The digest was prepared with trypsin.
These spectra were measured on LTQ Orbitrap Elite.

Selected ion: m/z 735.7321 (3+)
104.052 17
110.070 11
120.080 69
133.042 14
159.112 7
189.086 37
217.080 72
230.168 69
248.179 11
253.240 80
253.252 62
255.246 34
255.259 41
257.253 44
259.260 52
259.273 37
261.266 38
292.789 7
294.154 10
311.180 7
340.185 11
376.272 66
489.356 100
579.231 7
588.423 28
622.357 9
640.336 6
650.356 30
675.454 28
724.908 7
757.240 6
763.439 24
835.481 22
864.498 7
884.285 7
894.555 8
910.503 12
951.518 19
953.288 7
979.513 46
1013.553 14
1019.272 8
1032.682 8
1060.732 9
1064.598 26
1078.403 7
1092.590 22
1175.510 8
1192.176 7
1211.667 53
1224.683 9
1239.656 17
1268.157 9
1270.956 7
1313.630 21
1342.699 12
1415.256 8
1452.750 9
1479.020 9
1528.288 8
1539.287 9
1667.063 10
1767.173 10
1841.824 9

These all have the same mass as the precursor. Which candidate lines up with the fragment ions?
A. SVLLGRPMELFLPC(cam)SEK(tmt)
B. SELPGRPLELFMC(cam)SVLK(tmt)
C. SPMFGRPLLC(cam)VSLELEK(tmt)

Option B.

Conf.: 0.99
Peak identities: 104.052 imm M | 120.080 imm F | 133.042 imm C(cam) | 189.086 a(2) | 217.080 b(2) | 230.168 tag ion | 311.180 internal PGR | 340.185 internal ELP | 376.272 y(1) | 489.356 y(2) | 588.423 y(3) | 640.336 b(6) | 650.356 internal PGRPLE | 675.454 y(4) | 835.481 y(5) | 951.518 a(9) | 979.513 b(9) | 1064.598 a(10) | 1092.590 b(10) | 1211.667 a(11) | 1239.656 b(11)